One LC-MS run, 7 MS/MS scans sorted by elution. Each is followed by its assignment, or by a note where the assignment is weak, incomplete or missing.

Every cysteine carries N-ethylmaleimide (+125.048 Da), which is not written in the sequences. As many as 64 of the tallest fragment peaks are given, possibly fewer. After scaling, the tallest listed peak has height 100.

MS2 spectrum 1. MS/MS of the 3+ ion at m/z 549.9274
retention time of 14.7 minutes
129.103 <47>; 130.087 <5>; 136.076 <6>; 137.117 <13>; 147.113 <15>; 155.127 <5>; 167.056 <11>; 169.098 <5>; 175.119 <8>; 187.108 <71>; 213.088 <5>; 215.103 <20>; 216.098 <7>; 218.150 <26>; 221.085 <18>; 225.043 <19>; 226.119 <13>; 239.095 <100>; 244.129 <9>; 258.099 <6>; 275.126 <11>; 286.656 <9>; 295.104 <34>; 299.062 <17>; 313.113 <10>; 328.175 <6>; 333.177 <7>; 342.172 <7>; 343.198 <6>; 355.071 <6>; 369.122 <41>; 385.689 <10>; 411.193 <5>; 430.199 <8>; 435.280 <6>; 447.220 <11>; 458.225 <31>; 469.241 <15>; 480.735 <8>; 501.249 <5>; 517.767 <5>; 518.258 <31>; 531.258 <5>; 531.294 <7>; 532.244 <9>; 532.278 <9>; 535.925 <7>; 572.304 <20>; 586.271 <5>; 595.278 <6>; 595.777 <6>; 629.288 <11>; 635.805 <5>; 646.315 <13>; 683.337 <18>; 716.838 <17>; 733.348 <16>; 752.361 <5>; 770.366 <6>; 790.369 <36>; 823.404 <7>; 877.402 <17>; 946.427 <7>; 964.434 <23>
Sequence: DVKDPQSSGSQANDAK with an M+1 precursor
Match confidence: very high, 99%
Competing matches: none close
Modified residues: none | Formula: C65H107N21O29 | Residues the ladder does not order: D1-V2, P5-Q6
Explained peaks: 129.103 -> y1-H2O+, 130.087 -> y1-NH3+, 147.113 -> y1+, 187.108 -> a2+, 213.088 -> int. DP, 215.103 -> b2+, 216.098 -> int. QS, 218.150 -> y2+, 226.119 -> int. PQ, 244.129 -> int. KD, 333.177 -> y3+, 342.172 -> b6++, 343.198 -> b3+, 385.689 -> b7++, 430.199 -> y4-NH3+, 447.220 -> y4+, 458.225 -> b4+, 469.241 -> int. KDPQ, 518.258 -> y5+, 586.271 -> y12-H2O++, 595.278 -> y12++, 595.777 -> y12++ isotope, 629.288 -> y6-NH3+, 646.315 -> y6+, 683.337 -> b6+, 716.838 -> y14++, 733.348 -> y7+, 752.361 -> b7-H2O+, 770.366 -> b7+, 790.369 -> y8+, 877.402 -> y9+, 946.427 -> y10-H2O+, 964.434 -> y10+

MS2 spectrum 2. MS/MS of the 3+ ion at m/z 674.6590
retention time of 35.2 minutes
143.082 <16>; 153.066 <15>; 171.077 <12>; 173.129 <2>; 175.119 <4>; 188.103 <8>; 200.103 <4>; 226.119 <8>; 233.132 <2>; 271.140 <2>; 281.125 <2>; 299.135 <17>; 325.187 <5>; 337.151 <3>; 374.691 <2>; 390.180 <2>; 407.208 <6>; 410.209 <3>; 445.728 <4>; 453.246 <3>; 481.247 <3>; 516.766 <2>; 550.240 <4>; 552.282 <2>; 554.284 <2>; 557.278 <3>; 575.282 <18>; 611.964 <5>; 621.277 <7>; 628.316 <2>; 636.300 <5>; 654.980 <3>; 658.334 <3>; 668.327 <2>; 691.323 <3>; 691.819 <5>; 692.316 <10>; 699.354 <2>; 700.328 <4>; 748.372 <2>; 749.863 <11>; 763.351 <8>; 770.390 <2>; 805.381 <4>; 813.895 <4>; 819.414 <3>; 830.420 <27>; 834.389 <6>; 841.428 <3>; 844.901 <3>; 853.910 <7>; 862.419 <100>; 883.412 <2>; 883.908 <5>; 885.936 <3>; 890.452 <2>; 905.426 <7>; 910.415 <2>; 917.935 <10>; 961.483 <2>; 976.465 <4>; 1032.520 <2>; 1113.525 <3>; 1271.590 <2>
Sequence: (ac)-GAQPQVQGTHAAAAAANNM(ox)R
Match confidence: high, 85%
Competing matches: none close
Modified residues: acetylation on the N-terminus and oxidation on M19 | Formula: C81H132N30O29S | Residues the ladder does not order: G1-A2, G8-T9, N17-M19
Explained peaks: 143.082 -> a2+, 153.066 -> b2-H2O+, 171.077 -> b2+, 175.119 -> y1+, 200.103 -> int. AQ, 226.119 -> int. QP, 271.140 -> a3+, 281.125 -> b3-H2O+, 299.135 -> b3+, 325.187 -> int. PQV, 453.246 -> int. QPQV, 550.240 -> y4+, 557.278 -> y5-CH4SO+, 575.282 -> y17+++, 621.277 -> y5+, 628.316 -> y6-CH4SO+, 636.300 -> y13++, 668.327 -> y14-CH4SO++, 691.323 -> y14-H2O++, 691.819 -> y14-NH3++, 692.316 -> y6+, 699.354 -> y7-CH4SO+, 700.328 -> y14++, 749.863 -> y15++, 763.351 -> y7+, 770.390 -> y8-CH4SO+, 805.381 -> y16-NH3++, 813.895 -> y16++, 830.420 -> y17-CH4SO++, 834.389 -> y8+, 841.428 -> y9-CH4SO+, 853.910 -> y17-NH3++, 862.419 -> y17++, 905.426 -> y9+, 917.935 -> y18-NH3++, 976.465 -> y10+, 1113.525 -> y11+, 1271.590 -> y13+

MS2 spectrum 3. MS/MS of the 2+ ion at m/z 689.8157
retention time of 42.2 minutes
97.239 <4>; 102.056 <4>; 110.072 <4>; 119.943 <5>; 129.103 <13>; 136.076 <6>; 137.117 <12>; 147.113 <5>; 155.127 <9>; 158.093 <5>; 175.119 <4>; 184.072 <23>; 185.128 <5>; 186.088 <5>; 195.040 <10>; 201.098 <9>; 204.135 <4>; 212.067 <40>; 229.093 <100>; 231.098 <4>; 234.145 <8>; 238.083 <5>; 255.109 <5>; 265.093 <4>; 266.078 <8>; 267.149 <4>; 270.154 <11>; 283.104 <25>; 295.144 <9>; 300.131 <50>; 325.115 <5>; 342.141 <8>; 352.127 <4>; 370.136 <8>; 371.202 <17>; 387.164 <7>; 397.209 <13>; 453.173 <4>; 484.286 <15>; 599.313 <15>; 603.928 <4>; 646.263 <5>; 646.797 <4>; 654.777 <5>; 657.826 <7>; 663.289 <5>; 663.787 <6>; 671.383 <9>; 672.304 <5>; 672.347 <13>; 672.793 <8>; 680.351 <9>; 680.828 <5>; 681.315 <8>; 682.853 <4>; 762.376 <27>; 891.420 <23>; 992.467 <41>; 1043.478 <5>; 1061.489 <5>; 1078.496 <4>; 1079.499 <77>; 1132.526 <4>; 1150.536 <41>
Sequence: NNASTEYDLTDK(+8)
Match confidence: very high, 99%
Competing matches: none close
Modified residues: a heavy SILAC label on K12 | Formula: C50[13C]6H87N13[15N]2O25 | Residues the ladder does not order: none
Explained peaks: 102.056 -> imm. E, 136.076 -> imm. Y, 137.117 -> y1-H2O+, 155.127 -> y1+, 158.093 -> int. NA-CO, 186.088 -> int. NA, 201.098 -> a2+, 212.067 -> b2-NH3+, 229.093 -> b2+, 231.098 -> int. TE, 270.154 -> y2+, 283.104 -> b3-NH3+, 300.131 -> b3+, 370.136 -> b4-NH3+, 371.202 -> y3+, 387.164 -> b4+, 484.286 -> y4+, 599.313 -> y5+, 762.376 -> y6+, 891.420 -> y7+, 992.467 -> y8+, 1061.489 -> y9-H2O+, 1079.499 -> y9+, 1132.526 -> y10-H2O+, 1150.536 -> y10+

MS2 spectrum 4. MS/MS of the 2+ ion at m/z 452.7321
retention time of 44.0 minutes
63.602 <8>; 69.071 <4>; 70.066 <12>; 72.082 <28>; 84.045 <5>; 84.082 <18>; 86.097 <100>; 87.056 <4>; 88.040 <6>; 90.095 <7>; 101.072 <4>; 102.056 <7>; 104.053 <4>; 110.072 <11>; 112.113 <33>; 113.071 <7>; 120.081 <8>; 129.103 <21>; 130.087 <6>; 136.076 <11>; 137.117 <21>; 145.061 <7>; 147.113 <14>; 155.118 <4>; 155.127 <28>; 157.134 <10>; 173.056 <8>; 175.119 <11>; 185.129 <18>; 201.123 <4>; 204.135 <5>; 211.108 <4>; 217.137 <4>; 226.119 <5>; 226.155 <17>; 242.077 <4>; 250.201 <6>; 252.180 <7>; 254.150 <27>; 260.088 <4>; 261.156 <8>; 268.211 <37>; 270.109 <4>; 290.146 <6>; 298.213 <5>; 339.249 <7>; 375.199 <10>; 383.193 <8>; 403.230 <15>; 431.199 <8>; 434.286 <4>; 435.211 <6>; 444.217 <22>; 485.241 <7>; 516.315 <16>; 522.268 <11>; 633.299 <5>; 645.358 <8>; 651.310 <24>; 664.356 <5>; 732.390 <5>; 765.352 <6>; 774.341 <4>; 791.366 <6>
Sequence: (+26)-INEFNGGK
Match confidence: moderate, 75%
Competing matches: none close
Explained peaks: 84.045 -> imm. E-H2O, 84.082 -> imm. K-NH3, 86.097 -> imm. L/I, 87.056 -> imm. N, 102.056 -> imm. E, 112.113 -> a1+, 120.081 -> imm. F, 129.103 -> y1-H2O+, 130.087 -> y1-NH3+, 147.113 -> y1+, 204.135 -> y2+, 226.155 -> a2+, 254.150 -> b2+, 261.156 -> y3+, 375.199 -> y4+, 383.193 -> b3+, 444.217 -> p-NH3++, 522.268 -> y5+, 633.299 -> y6-H2O+, 651.310 -> y6+, 765.352 -> y7+

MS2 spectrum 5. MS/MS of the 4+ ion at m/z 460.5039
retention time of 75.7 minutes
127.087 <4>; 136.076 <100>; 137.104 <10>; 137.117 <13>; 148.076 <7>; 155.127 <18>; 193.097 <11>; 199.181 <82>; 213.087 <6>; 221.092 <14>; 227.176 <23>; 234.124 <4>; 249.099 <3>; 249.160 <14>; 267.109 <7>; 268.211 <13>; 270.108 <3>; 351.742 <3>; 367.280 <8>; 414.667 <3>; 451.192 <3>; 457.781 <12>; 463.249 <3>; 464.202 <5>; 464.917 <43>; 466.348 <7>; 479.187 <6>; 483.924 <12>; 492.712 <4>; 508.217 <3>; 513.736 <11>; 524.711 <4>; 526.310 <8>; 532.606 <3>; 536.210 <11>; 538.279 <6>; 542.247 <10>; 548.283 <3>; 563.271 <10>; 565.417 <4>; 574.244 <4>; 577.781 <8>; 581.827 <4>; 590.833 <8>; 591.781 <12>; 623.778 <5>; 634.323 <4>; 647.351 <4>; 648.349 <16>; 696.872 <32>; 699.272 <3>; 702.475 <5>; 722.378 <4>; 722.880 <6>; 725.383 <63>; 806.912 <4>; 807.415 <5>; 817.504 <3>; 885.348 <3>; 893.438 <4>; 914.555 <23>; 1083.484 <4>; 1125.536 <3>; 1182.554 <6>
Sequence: LLYGPDEHPDHVVVIK(+8)
Match confidence: very high, 99%
Competing matches: none close
Modified residues: a heavy SILAC label on K16 | Formula: C79[13C]6H131N19[15N]2O24 | Residues the ladder does not order: none
Explained peaks: 136.076 -> imm. Y, 137.117 -> y1-H2O+, 155.127 -> y1+, 193.097 -> int. YG-CO, 199.181 -> a2+, 213.087 -> int. PD, 221.092 -> int. YG, 227.176 -> b2+, 249.099 -> int. EH-H2O, 267.109 -> int. EH, 268.211 -> y2+, 270.108 -> int. GPD, 351.742 -> y6++, 367.280 -> y3+, 457.781 -> y8++, 464.917 -> y12+++, 466.348 -> y4+, 479.187 -> int. PDEH, 483.924 -> y13+++, 526.310 -> y9++, 538.279 -> y14+++, 548.283 -> int. PDHVV, 565.417 -> y5+, 581.827 -> y10-H2O++, 590.833 -> y10++, 647.351 -> int. PDHVVV, 648.349 -> y11++, 696.872 -> y12++, 702.475 -> y6+, 725.383 -> y13++, 806.912 -> y14++, 807.415 -> y14++ isotope, 817.504 -> y7+, 914.555 -> y8+

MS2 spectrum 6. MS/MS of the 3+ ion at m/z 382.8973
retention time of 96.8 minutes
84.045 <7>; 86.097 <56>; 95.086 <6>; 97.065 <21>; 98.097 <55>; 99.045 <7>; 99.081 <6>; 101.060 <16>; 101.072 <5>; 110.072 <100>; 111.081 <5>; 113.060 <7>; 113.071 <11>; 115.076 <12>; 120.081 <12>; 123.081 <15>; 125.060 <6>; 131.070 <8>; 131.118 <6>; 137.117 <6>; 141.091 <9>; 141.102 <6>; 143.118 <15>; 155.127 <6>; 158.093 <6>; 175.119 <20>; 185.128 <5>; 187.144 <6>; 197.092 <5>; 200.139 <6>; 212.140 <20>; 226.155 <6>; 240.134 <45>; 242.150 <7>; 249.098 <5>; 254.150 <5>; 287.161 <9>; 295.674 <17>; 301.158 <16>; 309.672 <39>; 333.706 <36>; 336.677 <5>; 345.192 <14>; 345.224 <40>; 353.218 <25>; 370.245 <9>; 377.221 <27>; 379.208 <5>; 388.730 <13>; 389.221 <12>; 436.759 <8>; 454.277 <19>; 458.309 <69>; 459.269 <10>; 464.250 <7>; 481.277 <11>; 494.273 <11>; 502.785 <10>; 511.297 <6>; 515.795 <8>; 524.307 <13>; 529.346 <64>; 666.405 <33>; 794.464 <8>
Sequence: (+26)-VNLQHALGLR
Match confidence: moderate, 80%
Competing matches: none close
Explained peaks: 84.045 -> imm. Q-NH3, 86.097 -> imm. L/I, 98.097 -> a1+, 101.072 -> imm. Q, 110.072 -> imm. H, 158.093 -> y1-NH3+, 175.119 -> y1+, 185.128 -> int. AL, 212.140 -> a2+, 240.134 -> b2+, 242.150 -> int. LQ, 301.158 -> b5-NH3++, 309.672 -> b5++, 333.706 -> y6++, 336.677 -> b6-NH3++, 345.192 -> b6++, 345.224 -> y3+, 353.218 -> b3+, 377.221 -> p-NH3+++, 379.208 -> int. LQH, 389.221 -> y7-NH3++, 454.277 -> y8++, 458.309 -> y4+, 464.250 -> b4-NH3+, 481.277 -> b4+, 502.785 -> y9-NH3++, 511.297 -> y9++, 529.346 -> y5+, 666.405 -> y6+, 794.464 -> y7+

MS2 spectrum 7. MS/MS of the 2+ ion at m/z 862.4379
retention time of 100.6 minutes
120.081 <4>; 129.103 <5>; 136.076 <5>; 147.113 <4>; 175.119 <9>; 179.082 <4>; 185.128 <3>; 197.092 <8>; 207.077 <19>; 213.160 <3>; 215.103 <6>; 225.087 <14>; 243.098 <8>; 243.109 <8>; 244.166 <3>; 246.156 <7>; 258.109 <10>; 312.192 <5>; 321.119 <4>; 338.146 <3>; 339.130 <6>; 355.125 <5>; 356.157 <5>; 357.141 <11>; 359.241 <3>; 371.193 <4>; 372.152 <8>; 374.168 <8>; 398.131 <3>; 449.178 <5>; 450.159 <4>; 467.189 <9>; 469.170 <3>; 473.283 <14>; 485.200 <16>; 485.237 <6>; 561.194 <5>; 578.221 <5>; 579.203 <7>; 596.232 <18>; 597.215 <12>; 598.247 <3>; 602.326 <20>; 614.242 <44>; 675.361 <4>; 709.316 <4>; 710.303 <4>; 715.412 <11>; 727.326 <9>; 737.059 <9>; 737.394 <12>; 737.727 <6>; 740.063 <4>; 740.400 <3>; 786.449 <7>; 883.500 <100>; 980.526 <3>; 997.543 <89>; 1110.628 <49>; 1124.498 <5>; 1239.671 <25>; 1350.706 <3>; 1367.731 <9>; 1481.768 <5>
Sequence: (ac)-EANQEINPALENLAR
Match confidence: moderate, 75%
Competing matches: none close
Explained peaks: 175.119 -> y1+, 185.128 -> int. AL, 215.103 -> a2+, 225.087 -> b2-H2O+, 243.098 -> b2+, 243.109 -> int. NQ, 246.156 -> y2+, 258.109 -> int. QE, 339.130 -> b3-H2O+, 357.141 -> b3+, 359.241 -> y3+, 371.193 -> int. QEI, 372.152 -> int. NQE, 467.189 -> b4-H2O+, 473.283 -> y4+, 485.200 -> b4+, 485.237 -> int. NQEI, 596.232 -> b5-H2O+, 597.215 -> b5-NH3+, 602.326 -> y5+, 614.242 -> b5+, 675.361 -> y12-H2O++, 709.316 -> b6-H2O+, 710.303 -> b6-NH3+, 715.412 -> y6+, 727.326 -> b6+, 786.449 -> y7+, 883.500 -> y8+, 980.526 -> y9-NH3+, 997.543 -> y9+, 1110.628 -> y10+, 1239.671 -> y11+, 1350.706 -> y12-NH3+, 1367.731 -> y12+, 1481.768 -> y13+

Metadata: Species of origin: Drosophila melanogaster. Sample conditions: strain: S2R+; material: cells; silac mix: Hakai knockdown (heavy) vs lacZ control knockdown (light), forward. Enzyme used for proteolysis: trypsin. Acquisition details: instrument Q Exactive Plus, fragmentation HCD.